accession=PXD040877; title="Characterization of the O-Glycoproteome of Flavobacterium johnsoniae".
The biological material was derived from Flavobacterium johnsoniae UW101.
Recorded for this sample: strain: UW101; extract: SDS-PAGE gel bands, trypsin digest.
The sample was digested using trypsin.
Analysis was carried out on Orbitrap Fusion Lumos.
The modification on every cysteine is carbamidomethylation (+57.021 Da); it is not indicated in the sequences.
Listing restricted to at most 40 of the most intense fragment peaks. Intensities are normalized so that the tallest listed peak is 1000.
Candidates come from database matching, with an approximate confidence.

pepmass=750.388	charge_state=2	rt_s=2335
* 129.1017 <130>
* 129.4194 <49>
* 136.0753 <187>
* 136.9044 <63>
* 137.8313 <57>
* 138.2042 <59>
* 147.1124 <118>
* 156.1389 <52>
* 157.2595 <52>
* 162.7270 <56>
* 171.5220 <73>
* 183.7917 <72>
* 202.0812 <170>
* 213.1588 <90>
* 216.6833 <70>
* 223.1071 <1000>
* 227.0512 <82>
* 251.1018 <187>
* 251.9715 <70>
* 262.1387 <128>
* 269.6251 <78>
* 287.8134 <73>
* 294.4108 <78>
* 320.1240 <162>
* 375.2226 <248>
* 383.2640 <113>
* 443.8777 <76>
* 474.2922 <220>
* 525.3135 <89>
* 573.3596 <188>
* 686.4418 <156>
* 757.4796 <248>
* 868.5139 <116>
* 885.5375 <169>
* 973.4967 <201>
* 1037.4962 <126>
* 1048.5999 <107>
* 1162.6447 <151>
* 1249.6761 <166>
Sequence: SYSNYQAIVVLDK
Probability correct: 0.99
Next best: none in contention
Intensity explained: 73%
Bond coverage: 11 of 12
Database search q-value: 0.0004
Source protein: GldM (gldM, A5FIT0)
Location: 232-244
Organism: Flavobacterium johnsoniae
Measured neutral mass: 1498.761 Da
Peak annotations: a2 (223.1071), y7 (757.4796), y3 (375.2226), y4 (474.2922), y5 (573.3596), immonium Y (136.0753), b2 (251.1018), int SN (202.0812), y8 (885.5375), y11 (1249.6761), b3-18 (320.1240), y6 (686.4418), y10 (1162.6447), y1-18 (129.1017), y2 (262.1387), y1 (147.1124), y8-17 (868.5139), int AIVV (383.2640), y9 (1048.5999), int IV (213.1588)